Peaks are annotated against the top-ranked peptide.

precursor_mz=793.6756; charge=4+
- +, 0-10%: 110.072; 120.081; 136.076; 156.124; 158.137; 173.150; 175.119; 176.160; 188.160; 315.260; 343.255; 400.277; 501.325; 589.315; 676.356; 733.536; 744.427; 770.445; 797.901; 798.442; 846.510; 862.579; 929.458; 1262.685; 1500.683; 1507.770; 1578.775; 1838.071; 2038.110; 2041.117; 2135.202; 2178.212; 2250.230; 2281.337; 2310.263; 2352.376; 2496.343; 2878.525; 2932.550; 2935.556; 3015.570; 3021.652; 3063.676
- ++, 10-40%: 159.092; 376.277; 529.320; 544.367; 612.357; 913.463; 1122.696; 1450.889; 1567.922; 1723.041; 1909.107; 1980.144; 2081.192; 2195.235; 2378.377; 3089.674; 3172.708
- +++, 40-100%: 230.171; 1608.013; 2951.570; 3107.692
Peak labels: 376.277: y1, 733.536: y2, 862.579: y3, 1122.696: y5, 1608.013: y7, 1723.041: y8, 1838.071: y9, 1909.107: y10, 1980.144: y11, 2081.192: y12, 2310.263: y14, 2496.343: y15, 343.255: b1, 400.277: b2, 529.320: b3, 676.356: b4, 2178.212: y13-H2O, 612.357: b4-CH4SO, 798.442: b5-CH4SO, 1500.683: b12-CH4SO, 315.260: a1, 501.325: a3, 136.076: imm Y, 159.092: imm W, 230.171: intact tag
Putative peptide: [TMT6plex]-LGEM[Oxidation]WNN[Deamidated]TAADDK[TMT6plex]QPYEK[TMT6plex]K[TMT6plex]
Reliability: 50%
Close rivals: [TMT6plex]-LGEM[Oxidation]WN[Deamidated]NTAADDK[TMT6plex]QPYEK[TMT6plex]K[TMT6plex] 45%
Too few site-determining ions to place the modification firmly.
Protein: High mobility group protein B1 (HMGB1, P09429); Measured neutral mass: 3170.673 Da

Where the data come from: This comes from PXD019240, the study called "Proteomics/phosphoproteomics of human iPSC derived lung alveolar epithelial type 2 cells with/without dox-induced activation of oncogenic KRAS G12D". Source species: Homo sapiens. Experimental condition: strain: iPSC line with NKX2-1 GFP and SFTPC tdTomato reporters; material: iPSC-derived alveolar epithelial type 2 cells; genotype: doxycycline-inducible KRAS G12D in AAVS1; extract: whole proteome; tmt mix: doxycycline vs vehicle. Peptides were produced with trypsin as the protease. Instrument of acquisition: Q Exactive HF-X. The software merged each recognised isotope cluster into one peak at charge 1.